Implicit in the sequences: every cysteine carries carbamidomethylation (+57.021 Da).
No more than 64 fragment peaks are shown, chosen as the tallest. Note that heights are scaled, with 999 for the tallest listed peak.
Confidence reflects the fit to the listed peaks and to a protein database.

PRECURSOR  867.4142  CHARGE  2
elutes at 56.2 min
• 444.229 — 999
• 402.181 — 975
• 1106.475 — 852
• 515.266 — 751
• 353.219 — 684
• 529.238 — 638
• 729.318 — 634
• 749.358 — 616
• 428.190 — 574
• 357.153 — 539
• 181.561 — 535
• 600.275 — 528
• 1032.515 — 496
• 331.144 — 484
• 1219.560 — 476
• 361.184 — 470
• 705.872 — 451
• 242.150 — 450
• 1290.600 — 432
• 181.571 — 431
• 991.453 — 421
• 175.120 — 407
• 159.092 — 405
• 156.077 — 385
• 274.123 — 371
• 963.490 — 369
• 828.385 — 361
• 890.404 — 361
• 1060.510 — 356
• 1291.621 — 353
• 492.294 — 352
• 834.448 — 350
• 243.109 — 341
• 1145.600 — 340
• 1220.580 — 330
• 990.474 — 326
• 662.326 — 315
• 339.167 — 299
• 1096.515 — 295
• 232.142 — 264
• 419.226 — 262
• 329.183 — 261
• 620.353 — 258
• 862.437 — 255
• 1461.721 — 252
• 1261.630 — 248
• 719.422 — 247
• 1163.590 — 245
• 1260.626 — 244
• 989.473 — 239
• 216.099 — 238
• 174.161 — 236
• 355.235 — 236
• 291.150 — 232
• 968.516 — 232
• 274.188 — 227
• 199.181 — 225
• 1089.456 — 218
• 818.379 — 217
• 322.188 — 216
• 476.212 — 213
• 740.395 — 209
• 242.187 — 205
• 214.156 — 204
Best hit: ICK[Acetyl]AIDYVEATANSH
Confidence: 99%
Elemental formula: C74H116N20O26S
Calculated monoisotopic mass: 1732.8090 Da
Error: +2.8 ppm
Intensity explained: 40%
Species: Saccharomyces cerevisiae
Labelled peaks:
y1: 156.077
y2: 243.109
b2: 274.123
internal K[Acetyl]AI: 355.235
y3: 357.153
internal CK[Acetyl]A: 402.181
y4: 428.190
b3: 444.229
b4: 515.266
y5: 529.238
y6: 600.275
y7: 729.318
y8: 828.385
y9: 991.453
y10-NH3: 1089.456
y10: 1106.475
y11: 1219.560
y12: 1290.600

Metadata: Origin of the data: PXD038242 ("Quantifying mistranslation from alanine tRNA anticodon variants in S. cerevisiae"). The sample was obtained from Saccharomyces cerevisiae. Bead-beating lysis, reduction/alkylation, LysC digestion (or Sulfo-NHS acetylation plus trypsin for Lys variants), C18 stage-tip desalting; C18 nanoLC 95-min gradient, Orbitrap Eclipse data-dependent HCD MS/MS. Experimental condition: material: cells; medium: medium lacking leucine and uracil. Peptides were produced with trypsin as the protease. Precursors were fragmented using HCD; instrument: Orbitrap Eclipse.